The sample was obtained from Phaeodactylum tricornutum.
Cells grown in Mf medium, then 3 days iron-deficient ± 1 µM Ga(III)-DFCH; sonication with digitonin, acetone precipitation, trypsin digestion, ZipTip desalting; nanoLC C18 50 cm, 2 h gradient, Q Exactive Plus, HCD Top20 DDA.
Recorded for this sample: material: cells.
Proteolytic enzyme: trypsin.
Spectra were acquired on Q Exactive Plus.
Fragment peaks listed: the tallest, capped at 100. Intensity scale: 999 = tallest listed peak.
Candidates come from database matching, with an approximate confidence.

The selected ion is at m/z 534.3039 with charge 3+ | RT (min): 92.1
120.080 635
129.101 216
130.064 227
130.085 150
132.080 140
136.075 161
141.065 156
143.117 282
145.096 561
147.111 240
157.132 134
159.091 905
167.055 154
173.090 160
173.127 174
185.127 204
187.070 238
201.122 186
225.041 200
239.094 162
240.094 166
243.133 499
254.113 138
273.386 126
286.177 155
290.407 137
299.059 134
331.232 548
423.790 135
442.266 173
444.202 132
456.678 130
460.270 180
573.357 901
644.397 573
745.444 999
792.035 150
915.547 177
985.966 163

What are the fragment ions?
129.101 (y1-H2O) | 130.085 (y1-NH3) | 145.096 (int(TA-CO)) | 147.111 (y1) | 157.132 (int(AL-CO)) | 159.091 (Imm-W) | 173.090 (int(TA)) | 185.127 (int(AL)) | 187.070 (b2) | 201.122 (y2-NH3) | 243.133 (int(LE)) | 286.177 (int(ITA)) | 331.232 (y3) | 442.266 (y4-H2O) | 460.270 (y4) | 573.357 (y5) | 644.397 (y6) | 745.444 (y7) | 915.547 (y9)

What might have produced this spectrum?
ADLWSLGITALELAK
Chance of being right: 0.99

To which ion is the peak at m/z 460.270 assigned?
m/z 460.270 represents y4, namely the last 4 residues (ELAK), charge 1+.

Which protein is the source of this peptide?
Protein kinase domain-containing protein (PTTT1_LOCUS27610, A0A8J9S6Z1), residues 230 to 244.

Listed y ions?
y1, y3, y4, y5, y6, y7 and y9.

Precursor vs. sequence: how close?
The error is +1.7 ppm, given a calculated m/z of 534.3030.